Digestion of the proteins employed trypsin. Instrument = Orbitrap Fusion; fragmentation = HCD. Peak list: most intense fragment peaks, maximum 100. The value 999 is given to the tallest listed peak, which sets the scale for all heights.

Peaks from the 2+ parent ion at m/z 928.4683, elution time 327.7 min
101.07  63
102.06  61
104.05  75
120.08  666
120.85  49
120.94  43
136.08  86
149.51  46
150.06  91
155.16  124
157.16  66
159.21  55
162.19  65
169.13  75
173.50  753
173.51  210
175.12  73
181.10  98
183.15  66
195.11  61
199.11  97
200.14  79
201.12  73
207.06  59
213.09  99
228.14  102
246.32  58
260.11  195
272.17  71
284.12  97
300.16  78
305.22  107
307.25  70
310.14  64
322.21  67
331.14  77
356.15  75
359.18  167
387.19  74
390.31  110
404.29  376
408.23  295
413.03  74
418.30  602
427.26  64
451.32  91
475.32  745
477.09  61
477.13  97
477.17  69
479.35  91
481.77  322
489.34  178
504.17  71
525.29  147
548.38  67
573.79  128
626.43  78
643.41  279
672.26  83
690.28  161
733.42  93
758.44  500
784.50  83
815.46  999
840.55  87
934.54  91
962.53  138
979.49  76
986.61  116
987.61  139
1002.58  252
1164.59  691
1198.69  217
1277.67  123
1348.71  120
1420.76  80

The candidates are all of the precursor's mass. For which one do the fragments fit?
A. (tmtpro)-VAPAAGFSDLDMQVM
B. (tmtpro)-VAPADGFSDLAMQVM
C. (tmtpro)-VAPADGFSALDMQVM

B. For the b and y ions, the match counts are 5 for A, 10 for B and 8 for C.

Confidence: confident
Assignments: 150.06 [y1], 404.29 [b1], 475.32 [b2], 643.41 [b4], 758.44 [b5], 815.46 [b6], 962.53 [b7], 1164.59 [b9], 1277.67 [b10], 1348.71 [b11], 359.18 [y3-H2O], 934.54 [a7], 284.12 [internal-PAD], 300.16 [internal-DLA], 331.14 [internal-AMQ], 387.19 [internal-SDLA], 101.07 [imm(Q)], 104.05 [imm(M)], 120.08 [imm(F)], 305.22 [intact tag]